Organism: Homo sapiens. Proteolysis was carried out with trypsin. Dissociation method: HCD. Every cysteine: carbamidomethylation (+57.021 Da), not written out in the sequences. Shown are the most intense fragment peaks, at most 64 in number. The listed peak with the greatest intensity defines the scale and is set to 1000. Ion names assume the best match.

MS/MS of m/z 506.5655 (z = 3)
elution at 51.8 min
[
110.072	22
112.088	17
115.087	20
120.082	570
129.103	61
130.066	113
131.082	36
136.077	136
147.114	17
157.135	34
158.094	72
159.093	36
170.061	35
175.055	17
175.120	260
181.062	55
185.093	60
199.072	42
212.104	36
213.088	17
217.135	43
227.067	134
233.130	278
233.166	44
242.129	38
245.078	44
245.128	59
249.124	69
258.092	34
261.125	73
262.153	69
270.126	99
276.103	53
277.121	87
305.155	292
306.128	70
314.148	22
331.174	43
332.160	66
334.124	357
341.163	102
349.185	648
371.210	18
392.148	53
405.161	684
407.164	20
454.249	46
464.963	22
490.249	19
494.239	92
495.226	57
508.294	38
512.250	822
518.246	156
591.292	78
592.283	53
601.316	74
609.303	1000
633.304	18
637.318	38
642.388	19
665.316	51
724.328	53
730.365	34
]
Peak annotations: [(112.088, "R-NH3 immonium"), (120.082, "F immonium"), (136.077, "Y immonium"), (158.094, "y1-NH3"), (159.093, "W immonium"), (175.120, "y1"), (185.093, "int(DP-CO)"), (213.088, "int(DP)"), (227.067, "int(ED-H2O)"), (233.130, "int(PY-CO)"), (245.078, "int(ED)"), (245.128, "y2-NH3"), (249.124, "int(FE-CO)"), (261.125, "int(PY)"), (262.153, "y2"), (270.126, "b2-CH4SO"), (277.121, "int(FE)"), (305.155, "y5^2"), (306.128, "a2"), (331.174, "y3-H2O"), (332.160, "y3-NH3"), (334.124, "b2"), (341.163, "b3-CH4SO"), (349.185, "y3"), (371.210, "int(WAL)"), (392.148, "int(FED)"), (405.161, "b3"), (454.249, "b4-CH4SO"), (490.249, "a4"), (494.239, "y4-H2O"), (495.226, "y4-NH3"), (512.250, "y4"), (518.246, "b4"), (591.292, "y5-H2O"), (601.316, "b5-CH4SO"), (609.303, "y5"), (637.318, "a5"), (665.316, "b5"), (724.328, "y6"), (730.365, "b6-CH4SO")]
Candidate: M(ox)WALFEDPYSSR
Chance of being right: 99%
Mods: oxidation on M1
Elemental formula: C69H96N16O21S
Precursor mass error: +5.9 ppm
Matched intensity: 89%
Cleavages seen: 10 of 11
Observed mass: 1516.675 Da